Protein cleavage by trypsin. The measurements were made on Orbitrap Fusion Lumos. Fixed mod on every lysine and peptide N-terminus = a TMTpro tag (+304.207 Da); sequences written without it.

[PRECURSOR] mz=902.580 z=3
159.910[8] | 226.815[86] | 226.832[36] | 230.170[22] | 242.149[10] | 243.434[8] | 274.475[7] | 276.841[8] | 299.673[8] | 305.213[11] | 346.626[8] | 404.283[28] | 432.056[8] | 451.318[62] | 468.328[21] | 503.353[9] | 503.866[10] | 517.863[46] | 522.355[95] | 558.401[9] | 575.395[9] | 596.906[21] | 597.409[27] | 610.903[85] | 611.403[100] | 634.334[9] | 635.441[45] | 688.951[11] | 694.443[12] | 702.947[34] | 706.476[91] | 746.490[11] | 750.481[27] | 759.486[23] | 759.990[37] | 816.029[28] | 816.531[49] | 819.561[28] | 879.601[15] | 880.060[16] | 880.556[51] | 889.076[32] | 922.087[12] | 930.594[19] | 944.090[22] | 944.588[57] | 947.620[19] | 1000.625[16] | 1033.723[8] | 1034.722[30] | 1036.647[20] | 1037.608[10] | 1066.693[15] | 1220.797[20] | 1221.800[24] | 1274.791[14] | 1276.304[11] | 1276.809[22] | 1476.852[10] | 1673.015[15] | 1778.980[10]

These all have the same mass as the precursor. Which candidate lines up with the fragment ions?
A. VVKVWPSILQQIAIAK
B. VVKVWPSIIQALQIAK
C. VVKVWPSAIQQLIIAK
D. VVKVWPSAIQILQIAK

A

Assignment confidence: very high
Assignments:
ion	m/z
internal-LQ	242.149
tag ion	305.213
b_1+	404.283
y_1+	451.318
b_3++	468.328
b_2+	503.353
b_4++	517.863
y_2+	522.355
b_5++	610.903
b_5++ 13C	611.403
y_3+	635.441
b_7++	702.947
y_4+	706.476
b_8-H2O++	750.481
b_8++	759.486
b_8++ 13C	759.990
b_9++	816.029
b_9++ 13C	816.531
y_5+	819.561
b_10++	880.060
y_6-NH3+	930.594
b_11++	944.090
y_6+	947.620
b_12++	1000.625
b_4+	1034.722
b_5+	1220.797
b_5+ 13C	1221.800